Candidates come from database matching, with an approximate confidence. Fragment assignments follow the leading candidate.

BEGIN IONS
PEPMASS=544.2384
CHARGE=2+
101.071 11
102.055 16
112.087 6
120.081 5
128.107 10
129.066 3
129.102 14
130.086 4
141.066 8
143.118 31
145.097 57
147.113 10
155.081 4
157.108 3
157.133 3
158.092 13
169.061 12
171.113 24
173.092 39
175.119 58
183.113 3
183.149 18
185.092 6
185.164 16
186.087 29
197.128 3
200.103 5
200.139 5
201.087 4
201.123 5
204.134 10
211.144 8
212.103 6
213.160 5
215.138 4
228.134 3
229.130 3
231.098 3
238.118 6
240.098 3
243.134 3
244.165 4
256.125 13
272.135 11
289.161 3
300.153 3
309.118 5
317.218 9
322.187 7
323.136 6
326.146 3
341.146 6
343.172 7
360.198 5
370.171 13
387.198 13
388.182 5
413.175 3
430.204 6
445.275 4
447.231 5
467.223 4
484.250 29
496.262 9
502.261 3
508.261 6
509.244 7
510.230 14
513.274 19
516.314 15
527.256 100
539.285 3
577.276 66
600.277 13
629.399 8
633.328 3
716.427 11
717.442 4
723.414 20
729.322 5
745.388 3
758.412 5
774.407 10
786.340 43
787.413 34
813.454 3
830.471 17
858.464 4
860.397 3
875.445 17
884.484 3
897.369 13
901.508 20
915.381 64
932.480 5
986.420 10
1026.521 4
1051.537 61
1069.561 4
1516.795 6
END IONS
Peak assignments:
175.119,y1 +R
322.187,y2 +F
600.277,y4 +DY
729.322,y5 +E
786.340,y6 +G
915.381,y7 +E
986.420,y8 +A
173.092,b2 +TA
157.108,y1-H2O
158.092,y1-NH3
897.369,y7-H2O
155.081,b2-H2O
341.146,b4-H2O
145.097,a2
102.055,Imm-E
112.087,Imm-R-NH3
120.081,Imm-F
Best candidate: TAEGEDYFR
Match probability: 99%
Modified residues: none
Molecular formula: C47H66N12O18
Mass error: +0.4 ppm
Share of listed intensity explained: 28%

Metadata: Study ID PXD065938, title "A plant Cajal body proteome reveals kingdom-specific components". Biological source: Nicotiana benthamiana. Peptides were produced with trypsin as the protease. Processing: isotope clusters collapsed and converted to charge 1; other peaks left as measured.